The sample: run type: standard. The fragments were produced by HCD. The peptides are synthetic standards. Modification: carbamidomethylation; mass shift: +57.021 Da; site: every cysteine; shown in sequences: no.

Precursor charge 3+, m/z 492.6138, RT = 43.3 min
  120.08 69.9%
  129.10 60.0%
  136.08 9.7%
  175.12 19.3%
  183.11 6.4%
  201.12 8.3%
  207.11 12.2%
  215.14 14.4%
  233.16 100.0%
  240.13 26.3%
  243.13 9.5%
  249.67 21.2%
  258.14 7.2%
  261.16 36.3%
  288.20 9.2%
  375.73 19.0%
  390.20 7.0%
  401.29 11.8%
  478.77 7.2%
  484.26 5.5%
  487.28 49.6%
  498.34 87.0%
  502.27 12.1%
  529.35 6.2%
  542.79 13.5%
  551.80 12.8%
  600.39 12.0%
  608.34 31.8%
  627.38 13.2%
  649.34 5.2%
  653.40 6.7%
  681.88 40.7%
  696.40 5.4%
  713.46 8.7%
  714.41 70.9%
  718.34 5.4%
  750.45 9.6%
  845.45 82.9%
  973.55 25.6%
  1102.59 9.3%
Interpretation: LFLEKMSEPLIR
Confidence: very strong, 99%
Mods: none | Monoisotopic mass: 1474.8218 Da | Error: -1.5 ppm | Intensity explained: 82%
Peak labels:
* 120.08 = imm(F)
* 175.12 = y1
* 215.14 = int LE-CO
* 233.16 = a2
* 240.13 = int EK-H2O
* 243.13 = int LE
* 249.67 = y4²⁺
* 258.14 = int EK
* 261.16 = b2
* 288.20 = y2
* 390.20 = int FLE
* 401.29 = y3
* 478.77 = y8-NH3²⁺
* 487.28 = y8²⁺
* 498.34 = y4
* 502.27 = int LEKM
* 542.79 = y9-H2O²⁺
* 551.80 = y9²⁺
* 608.34 = y10²⁺
* 627.38 = y5
* 681.88 = y11²⁺
* 696.40 = y6-H2O
* 714.41 = y6
* 845.45 = y7
* 973.55 = y8
* 1102.59 = y9